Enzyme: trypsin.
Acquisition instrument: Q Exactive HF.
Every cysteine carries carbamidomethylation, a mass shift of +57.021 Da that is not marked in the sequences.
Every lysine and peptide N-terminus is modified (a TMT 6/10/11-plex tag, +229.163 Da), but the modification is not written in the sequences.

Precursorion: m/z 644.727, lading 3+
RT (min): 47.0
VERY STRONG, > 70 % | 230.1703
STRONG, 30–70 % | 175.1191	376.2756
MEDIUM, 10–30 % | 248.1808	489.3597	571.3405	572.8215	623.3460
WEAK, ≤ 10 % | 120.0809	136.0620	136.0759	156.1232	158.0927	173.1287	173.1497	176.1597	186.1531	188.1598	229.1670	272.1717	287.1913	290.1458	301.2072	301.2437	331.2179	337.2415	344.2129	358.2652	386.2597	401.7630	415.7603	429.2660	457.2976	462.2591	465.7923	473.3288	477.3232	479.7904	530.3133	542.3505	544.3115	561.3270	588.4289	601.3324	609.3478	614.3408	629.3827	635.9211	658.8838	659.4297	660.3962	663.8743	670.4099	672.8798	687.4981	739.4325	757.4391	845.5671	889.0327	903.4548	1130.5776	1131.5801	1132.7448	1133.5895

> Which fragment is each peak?
y1+ +K (376.2756), y2+ +L (489.3597), y3+ +V (588.4289), y4+ +V (687.4981), y6+ +GT (845.5671), b1+ +N (344.2129), b3++ +KE (415.7603), b4++ +Q (479.7904), b5++ +E (544.3115), b6++ +G (572.8215), b7++ +T (623.3460), b8++ +V (672.8798), y1-H2O+ (358.2652), y5-NH3++ (386.2597), b7-H2O++ (614.3408), b8-H2O++ (663.8743), tag ion (230.1703)

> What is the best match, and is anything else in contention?
1. NKEQEGTVVLK [0.99]

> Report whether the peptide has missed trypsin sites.
1 altogether: after K2.

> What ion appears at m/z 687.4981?
m/z 687.4981 = y4+; the last 4 residues (VVLK), charge 1+.